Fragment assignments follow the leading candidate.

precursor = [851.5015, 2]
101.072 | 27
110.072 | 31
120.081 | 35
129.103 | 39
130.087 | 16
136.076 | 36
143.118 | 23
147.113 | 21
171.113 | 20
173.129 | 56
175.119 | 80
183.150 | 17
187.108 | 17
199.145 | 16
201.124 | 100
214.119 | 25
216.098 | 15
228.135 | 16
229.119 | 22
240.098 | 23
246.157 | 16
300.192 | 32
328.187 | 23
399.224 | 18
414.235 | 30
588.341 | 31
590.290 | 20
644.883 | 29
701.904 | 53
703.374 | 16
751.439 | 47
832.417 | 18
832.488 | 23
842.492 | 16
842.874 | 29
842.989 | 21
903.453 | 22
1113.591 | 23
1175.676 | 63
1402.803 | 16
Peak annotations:
* 175.12 = y1 +R
* 246.16 = y2 +A
* 832.49 = y8
* 1175.68 = y12
* 588.34 = y12(2+)
* 644.88 = y13(2+) +L
* 1402.80 = y14 +N
* 701.90 = y14(2+)
* 751.44 = y15(2+) +V
* 201.12 = b2 +SL
* 300.19 = b3 +V
* 414.24 = b4 +N
* 173.13 = a2
* 842.49 = parent-H2O(2+)
* 842.99 = parent-NH3(2+)
* 143.12 = int. LG-CO
* 171.11 = int. LG
* 187.11 = int. SV
* 214.12 = int. VN
* 228.14 = int. NL
Best candidate: SLVNLGGSK[Methyl]SISISVAR (prob. 0.35)
Neutral mass: 1700.988 Da

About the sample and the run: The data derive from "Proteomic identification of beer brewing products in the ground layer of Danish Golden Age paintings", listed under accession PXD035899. The sample: material: painting ground layer (canvas). Protease for the digest: trypsin. The instrument in this experiment was Q Exactive HF; ions were fragmented by HCD.